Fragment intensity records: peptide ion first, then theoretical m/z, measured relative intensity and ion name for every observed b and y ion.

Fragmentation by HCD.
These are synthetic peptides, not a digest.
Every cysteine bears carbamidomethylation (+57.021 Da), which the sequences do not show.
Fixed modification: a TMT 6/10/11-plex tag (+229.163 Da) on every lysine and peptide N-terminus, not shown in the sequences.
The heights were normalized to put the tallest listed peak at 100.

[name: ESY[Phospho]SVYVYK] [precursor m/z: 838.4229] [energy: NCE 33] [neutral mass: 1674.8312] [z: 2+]
# mass	abundance	Ion
359.213	68	b1
376.276	75	y1
446.245	20	b2
539.339	100	y2
638.407	47	y3
689.274	9	b3
776.307	23	b4
801.471	62	y4
875.375	46	b5
900.539	12	y5
987.571	20	y6
1038.438	47	b6
1137.507	46	b7
1230.601	6	y7
1300.570	20	b8
1317.633	28	y8

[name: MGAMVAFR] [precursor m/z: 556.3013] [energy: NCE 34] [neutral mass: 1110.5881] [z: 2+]
# mass	abundance	Ion
175.119	82	y1
322.187	6	y2
361.211	21	b1
376.200	17	y7^2
393.224	6	y3
418.232	8	b2
489.269	26	b3
492.293	5	y4
620.310	85	b4
623.333	7	y5
694.370	7	y6
719.378	81	b5
751.392	57	y7
790.415	100	b6
937.484	28	b7

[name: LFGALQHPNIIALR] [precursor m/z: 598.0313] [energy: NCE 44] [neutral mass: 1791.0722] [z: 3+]
# mass	abundance	Ion
175.119	30	y1
288.203	5	y2
343.254	24	b1
359.240	15	y3
398.756	3	y7^2
472.324	18	y4
490.323	16	b2
498.795	2	b7^2
547.344	42	b3
585.408	16	y5
604.343	6	b9^2
618.381	100	b4
660.885	3	b10^2
699.451	22	y6
731.465	49	b5
796.504	84	y7
859.524	32	b6
933.563	10	y8
996.583	2	b7
1061.621	2	y9